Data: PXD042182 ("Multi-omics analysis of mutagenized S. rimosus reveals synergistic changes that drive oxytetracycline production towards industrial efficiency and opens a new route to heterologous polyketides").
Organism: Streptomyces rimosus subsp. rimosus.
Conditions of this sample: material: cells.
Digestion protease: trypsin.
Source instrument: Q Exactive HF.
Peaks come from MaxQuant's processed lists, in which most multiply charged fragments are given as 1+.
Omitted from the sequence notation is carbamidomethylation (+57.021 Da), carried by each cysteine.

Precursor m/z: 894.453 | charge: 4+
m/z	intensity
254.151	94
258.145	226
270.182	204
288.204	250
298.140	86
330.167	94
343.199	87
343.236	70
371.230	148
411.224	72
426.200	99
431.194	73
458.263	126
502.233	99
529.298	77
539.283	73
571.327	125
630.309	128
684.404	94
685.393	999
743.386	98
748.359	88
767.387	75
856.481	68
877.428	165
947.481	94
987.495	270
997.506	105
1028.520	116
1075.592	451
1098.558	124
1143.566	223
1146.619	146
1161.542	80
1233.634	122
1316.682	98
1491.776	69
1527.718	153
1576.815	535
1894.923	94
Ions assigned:
685.393,y6
343.199,y6++
1028.520,y9
1143.566,y10
270.182,b3
1316.682,b13
371.230,y3-NH3
298.140,int(PAE)
411.224,int(IPAE)
426.200,int(PAEQ)
539.283,int(PAEQI)
Best match: GVLLQVFTDSNAAYAALQAGNLDVDDDIPAEQIK
Confidence: 60%
Not ruled out: anything else (40%)
Measured neutral mass: 3573.783 Da